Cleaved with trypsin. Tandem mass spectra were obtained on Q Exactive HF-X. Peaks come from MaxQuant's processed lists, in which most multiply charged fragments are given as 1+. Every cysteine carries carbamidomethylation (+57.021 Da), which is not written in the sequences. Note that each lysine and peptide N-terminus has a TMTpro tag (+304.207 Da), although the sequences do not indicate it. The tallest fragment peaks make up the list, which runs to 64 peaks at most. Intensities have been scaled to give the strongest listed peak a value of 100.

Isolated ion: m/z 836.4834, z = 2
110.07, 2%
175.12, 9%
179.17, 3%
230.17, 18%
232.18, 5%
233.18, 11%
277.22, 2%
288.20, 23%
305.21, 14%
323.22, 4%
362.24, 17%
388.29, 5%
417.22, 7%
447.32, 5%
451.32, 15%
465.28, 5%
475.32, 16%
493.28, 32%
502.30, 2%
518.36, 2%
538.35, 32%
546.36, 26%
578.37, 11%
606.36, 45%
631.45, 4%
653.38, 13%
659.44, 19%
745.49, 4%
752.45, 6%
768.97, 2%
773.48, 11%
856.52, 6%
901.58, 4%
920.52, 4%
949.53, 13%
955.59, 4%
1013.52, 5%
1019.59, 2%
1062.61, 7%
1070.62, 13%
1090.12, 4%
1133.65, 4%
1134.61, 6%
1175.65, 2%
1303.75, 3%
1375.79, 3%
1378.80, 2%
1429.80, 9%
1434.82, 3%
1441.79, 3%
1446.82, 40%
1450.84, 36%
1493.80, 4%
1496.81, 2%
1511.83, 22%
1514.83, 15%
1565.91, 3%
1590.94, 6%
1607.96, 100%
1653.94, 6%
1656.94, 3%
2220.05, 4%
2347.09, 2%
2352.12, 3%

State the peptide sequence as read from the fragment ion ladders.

With a charge of 2+, the precursor at m/z 836.4834 amounts to 1670.952 Da as a neutral molecule.

y series, reading in from the C-terminus, initial value water plus a proton (19.018):
y1 451.32: +432.30 = K(+304.21)
y2 538.35: +87.03 = S
y3 653.38: +115.03 = D
y4 752.45: +99.07 = V
y6 1013.52: +261.07 = a gap consistent with C(+57.02) + T, or M(+15.99) + N
What is left from the last y ion to MH+: 658.44 = a gap, left open

Reading from the N-terminal end, the b series starts at a proton (1.007):
b1 362.24: +361.23 = G with the terminal +304.21
b2 475.32: +113.08 = L/I
b3 546.36: +71.04 = A
b4 659.44: +113.08 = L/I
b5 773.48: +114.04 = N
b6 920.52: +147.04 = M(+15.99)
b7 1019.59: +99.07 = V
b8 1134.61: +115.02 = D
From the final b ion to the full peptide (MH+, water subtracted): 519.34 = a gap consistent with K(+304.21) + S

The matching peptide is GLAINM[+15.9949]VDSK; 1670.952 Da is its calculated mass. These steps cannot tell L from I.

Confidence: near certain, 99%
Fragment matches:
mz,ion
305.21,tag ion
362.24,b1
447.32,a2
451.32,y1
475.32,b2
518.36,a3
538.35,y2
546.36,b3
631.45,a4
653.38,y3
659.44,b4
745.49,a5
752.45,y4
773.48,b5
856.52,b6-CH4SO
920.52,b6
949.53,y6-CH4SO
955.59,b7-CH4SO
1013.52,y6
1019.59,b7
1062.61,y7-CH4SO
1070.62,b8-CH4SO
1133.65,y8-CH4SO
1134.61,b8